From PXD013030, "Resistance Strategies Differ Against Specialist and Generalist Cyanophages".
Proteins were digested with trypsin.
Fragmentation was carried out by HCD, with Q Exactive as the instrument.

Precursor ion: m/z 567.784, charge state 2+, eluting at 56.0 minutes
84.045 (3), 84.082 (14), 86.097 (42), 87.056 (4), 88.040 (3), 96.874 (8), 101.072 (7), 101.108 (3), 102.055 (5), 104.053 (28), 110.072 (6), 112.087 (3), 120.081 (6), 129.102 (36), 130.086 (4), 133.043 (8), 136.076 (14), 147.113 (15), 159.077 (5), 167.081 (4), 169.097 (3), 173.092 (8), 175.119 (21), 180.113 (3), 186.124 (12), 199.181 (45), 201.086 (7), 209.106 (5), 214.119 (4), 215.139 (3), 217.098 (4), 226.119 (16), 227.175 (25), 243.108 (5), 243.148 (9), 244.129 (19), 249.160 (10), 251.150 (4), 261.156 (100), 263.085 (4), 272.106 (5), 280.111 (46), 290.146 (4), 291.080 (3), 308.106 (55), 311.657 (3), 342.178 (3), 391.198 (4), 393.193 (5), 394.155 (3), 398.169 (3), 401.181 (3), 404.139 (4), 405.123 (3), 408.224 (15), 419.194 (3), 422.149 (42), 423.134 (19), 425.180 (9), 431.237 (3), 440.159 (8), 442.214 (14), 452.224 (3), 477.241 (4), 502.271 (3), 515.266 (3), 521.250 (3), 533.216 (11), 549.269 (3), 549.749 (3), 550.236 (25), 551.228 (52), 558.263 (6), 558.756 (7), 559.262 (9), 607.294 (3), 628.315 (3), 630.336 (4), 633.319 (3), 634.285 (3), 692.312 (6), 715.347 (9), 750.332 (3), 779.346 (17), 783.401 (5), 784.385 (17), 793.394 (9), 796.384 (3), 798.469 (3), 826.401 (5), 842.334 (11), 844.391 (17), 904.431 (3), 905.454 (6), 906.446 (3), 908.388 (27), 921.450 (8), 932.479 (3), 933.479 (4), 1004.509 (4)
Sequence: LLESGNQAM(ox)R, high
Modified residues: oxidation on M9; Calculated monoisotopic mass: 1133.5499 Da; Intensity explained: 25%; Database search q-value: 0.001; Neutral mass: 1133.553 Da; Order taken from the database: G5-N6, A8-M9
Annotation:
Imm-E-H2O 84.045
Imm-L/I 86.097
Imm-N 87.056
Imm-Q 101.072
Imm-E 102.055
Imm-M 104.053
Imm-R-NH3 112.087
y(1) 175.119
a(2) 199.181
b(2) 227.175
y(3) 393.193
y(4) 521.250
y(6)-CH4SO 628.315
y(6) 692.312
y(7)-CH4SO 715.347
y(7) 779.346
b(8)-NH3 796.384
y(8)-CH4SO 844.391
y(8) 908.388